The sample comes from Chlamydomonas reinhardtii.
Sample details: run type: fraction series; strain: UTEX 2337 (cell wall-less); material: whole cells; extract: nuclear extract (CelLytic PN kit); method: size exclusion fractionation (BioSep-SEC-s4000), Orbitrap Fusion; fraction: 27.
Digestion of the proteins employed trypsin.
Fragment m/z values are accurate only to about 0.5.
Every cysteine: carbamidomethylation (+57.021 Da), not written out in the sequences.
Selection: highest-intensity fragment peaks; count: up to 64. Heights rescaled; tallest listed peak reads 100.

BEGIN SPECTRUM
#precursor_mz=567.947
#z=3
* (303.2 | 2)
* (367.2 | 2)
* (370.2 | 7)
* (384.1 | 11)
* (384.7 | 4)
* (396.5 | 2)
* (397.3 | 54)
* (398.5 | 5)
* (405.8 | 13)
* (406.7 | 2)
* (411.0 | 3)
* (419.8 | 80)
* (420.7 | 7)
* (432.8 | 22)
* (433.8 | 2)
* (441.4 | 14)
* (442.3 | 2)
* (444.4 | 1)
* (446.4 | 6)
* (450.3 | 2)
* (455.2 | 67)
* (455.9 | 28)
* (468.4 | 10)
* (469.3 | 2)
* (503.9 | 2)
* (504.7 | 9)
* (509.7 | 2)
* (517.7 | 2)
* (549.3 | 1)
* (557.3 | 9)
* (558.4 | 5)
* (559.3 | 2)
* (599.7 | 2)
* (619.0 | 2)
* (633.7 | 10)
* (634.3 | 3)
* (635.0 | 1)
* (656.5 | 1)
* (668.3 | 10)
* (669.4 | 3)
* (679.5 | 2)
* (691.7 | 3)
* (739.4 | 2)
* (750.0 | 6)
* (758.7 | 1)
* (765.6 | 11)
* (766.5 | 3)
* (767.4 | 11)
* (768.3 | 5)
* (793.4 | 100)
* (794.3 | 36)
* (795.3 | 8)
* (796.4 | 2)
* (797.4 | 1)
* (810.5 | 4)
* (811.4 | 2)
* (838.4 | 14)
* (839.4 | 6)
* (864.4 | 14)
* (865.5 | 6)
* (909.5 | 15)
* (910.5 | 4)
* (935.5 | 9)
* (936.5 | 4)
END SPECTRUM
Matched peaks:
793.4,y_7
864.4,y_8
432.8,y_8++
935.5,y_9
468.4,y_9++
767.4,b_7
384.1,b_7++
838.4,b_8
419.8,b_8++
909.5,b_9
455.2,b_9++
750.0,b_14++
446.4,b_9-H2O++
397.3,b_3 or y_7++
668.3,b_6 or b_13++
768.3,b_7 isotope
794.3,y_7 isotope
839.4,b_8 isotope
865.5,y_8 isotope
910.5,b_9 isotope
936.5,y_9 isotope
Leading candidate: CHVISAVAAPDDVYGK
How sure: very strong
PTMs: only the fixed ones
Chemical formula: C74H116N20O24S
Cleavages seen: 4 of 15
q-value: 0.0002
Observed mass: 1700.819 Da
Residues the ladder does not order: C1-V7, P10-Y14, G15-K16